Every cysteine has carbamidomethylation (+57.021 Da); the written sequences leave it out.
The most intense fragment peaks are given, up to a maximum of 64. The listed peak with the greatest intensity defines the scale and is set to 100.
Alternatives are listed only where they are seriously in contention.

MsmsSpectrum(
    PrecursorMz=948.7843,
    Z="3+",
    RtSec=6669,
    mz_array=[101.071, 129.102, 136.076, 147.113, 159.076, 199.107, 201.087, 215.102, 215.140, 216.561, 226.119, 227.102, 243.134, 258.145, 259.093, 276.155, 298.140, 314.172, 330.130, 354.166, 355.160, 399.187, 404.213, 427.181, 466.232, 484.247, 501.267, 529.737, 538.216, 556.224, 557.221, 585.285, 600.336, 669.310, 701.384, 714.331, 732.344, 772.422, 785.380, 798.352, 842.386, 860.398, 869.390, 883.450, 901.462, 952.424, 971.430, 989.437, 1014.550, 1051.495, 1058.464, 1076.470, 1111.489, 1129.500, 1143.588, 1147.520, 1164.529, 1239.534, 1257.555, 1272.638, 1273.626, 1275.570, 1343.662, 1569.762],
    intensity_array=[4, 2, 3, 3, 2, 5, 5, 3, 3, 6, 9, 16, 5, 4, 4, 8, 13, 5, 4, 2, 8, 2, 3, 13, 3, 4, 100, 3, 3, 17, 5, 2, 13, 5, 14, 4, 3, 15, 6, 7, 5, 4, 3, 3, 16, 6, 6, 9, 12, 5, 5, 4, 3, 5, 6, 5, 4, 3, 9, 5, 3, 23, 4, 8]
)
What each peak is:
* 101.071 = imm. Q
* 129.102 = y1-H2O
* 147.113 = y1
* 159.076 = GT internal
* 199.107 = PE-CO internal
* 201.087 = AE internal
* 215.140 = EL-CO internal
* 226.119 = QP internal
* 227.102 = PE internal
* 243.134 = EL internal
* 258.145 = y2-H2O
* 259.093 = EE internal
* 276.155 = y2
* 298.140 = PEA internal
* 314.172 = LEA internal
* 330.130 = EAE internal
* 355.160 = QPE internal
* 404.213 = y3
* 427.181 = PEAE internal
* 484.247 = b5-H2O
* 501.267 = y4
* 556.224 = PEAEE internal
* 585.285 = b6-H2O
* 600.336 = y5
* 669.310 = PEAEEL internal
* 701.384 = y6
* 714.331 = b7-H2O
* 732.344 = b7
* 772.422 = y7
* 785.380 = y14++
* 842.386 = b9-H2O
* 860.398 = b9
* 883.450 = y8-H2O
* 901.462 = y8
* 971.430 = b10-H2O
* 989.437 = b10
* 1014.550 = y9
* 1058.464 = b11-H2O
* 1076.470 = b11
* 1129.500 = b12-H2O
* 1143.588 = y10
* 1147.520 = b12
* 1257.555 = b13-H2O
* 1272.638 = y11
* 1275.570 = b13
* 1343.662 = y12
* 1569.762 = y14
Assignment: IGTETTEGAESAQPEAEELEATVPQEK [0.99]
Molecular formula: C118H190N30O51
Precursor error: +4.0 ppm
Bonds covered: 18 of 26
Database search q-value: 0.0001
Taxon: Homo sapiens
Neutral mass: 2843.331 Da
Residues the ladder does not order: I1-E7, G8-A9, P14-E15

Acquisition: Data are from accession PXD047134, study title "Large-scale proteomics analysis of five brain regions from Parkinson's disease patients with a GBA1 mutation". The sample originates from Homo sapiens. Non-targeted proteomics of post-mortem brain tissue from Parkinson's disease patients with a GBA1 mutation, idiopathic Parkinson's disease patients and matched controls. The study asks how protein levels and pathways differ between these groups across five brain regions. Recorded for this sample: material: brain tissue; clinical group: idiopathic Parkinson's disease. Enzyme used for proteolysis: trypsin. Mass spectrometer Q Exactive HF, fragmentation HCD.